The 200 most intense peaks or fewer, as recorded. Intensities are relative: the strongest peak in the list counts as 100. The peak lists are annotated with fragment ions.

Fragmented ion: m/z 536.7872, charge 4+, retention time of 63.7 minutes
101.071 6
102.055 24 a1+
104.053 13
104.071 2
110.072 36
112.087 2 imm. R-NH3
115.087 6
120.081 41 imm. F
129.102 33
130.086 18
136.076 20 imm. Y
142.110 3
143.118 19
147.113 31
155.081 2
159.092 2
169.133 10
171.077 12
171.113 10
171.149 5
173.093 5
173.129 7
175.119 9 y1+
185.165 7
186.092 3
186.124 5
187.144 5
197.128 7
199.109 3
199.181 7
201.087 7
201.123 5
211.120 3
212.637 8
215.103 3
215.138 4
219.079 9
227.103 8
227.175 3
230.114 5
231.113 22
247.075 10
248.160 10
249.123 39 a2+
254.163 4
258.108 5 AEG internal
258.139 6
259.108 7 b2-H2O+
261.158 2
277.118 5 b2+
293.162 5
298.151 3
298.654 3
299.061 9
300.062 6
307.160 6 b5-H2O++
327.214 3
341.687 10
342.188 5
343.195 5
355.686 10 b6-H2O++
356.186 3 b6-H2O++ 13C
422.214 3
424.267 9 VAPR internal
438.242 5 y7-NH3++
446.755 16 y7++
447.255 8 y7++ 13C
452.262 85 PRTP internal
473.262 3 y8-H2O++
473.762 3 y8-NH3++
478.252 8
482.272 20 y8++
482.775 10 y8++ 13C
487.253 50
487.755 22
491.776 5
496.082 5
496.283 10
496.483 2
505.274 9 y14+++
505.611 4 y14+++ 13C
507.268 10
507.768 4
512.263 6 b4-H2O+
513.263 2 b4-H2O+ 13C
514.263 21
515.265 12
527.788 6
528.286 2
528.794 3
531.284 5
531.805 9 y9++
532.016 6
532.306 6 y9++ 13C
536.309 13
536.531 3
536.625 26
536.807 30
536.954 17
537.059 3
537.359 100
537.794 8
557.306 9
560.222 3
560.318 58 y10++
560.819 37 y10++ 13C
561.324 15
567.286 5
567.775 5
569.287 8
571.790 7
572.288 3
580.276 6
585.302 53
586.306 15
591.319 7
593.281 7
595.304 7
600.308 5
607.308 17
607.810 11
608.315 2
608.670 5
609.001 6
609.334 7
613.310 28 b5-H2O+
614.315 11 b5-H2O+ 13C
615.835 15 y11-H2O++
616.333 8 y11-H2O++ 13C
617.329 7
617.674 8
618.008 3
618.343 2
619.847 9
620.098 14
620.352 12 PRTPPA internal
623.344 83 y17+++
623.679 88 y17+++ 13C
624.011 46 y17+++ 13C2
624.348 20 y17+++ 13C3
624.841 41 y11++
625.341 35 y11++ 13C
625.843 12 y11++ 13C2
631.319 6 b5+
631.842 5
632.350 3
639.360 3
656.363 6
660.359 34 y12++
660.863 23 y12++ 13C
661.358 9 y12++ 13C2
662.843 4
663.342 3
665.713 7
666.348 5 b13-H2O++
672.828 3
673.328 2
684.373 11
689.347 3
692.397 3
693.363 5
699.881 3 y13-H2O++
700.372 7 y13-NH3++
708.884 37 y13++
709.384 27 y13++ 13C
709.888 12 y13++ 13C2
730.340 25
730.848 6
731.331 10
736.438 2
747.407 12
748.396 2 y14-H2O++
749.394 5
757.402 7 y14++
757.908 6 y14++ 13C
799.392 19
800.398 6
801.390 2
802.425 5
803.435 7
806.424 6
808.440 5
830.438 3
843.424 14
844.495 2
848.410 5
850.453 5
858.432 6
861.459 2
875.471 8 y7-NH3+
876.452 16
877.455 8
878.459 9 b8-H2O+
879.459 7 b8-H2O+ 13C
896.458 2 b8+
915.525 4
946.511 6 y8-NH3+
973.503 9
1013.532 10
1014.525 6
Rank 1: EFPRTPPAEGVAPRLYSTR [99%]
Modifications: none | Formula: C96H150N28O28 | Calculated mass: 2143.1174 Da | Mass error: +1.1 ppm | Share of listed intensity explained: 45% | Bonds covered: 10 of 18 | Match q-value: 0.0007 | Protein: Rho guanine nucleotide exchange factor 33 (Arhgef33, Q8BW86) | Residues: 720-738 | Taxon: Mus musculus | Neutral mass: 2143.120 Da | Order not shown by the fragments: E1-F2, P3-T5, P13-T18
Further peaks fit a co-eluting peptide: VPEWVDTVK (2+, m/z 536.79): y1+ 147.113, b2+ 197.128, y5+ 561.324, y6+ 747.407, y7+ 876.452, y8+ 973.503

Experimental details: The sample was obtained from Mus musculus. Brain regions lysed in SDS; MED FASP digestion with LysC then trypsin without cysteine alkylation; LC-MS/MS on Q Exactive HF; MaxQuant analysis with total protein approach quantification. The sample: strain: C57BL/10J; extract: SDS lysate, MED FASP LysC and trypsin digest. Protease: trypsin. Instrument and fragmentation method: Q Exactive HF, HCD.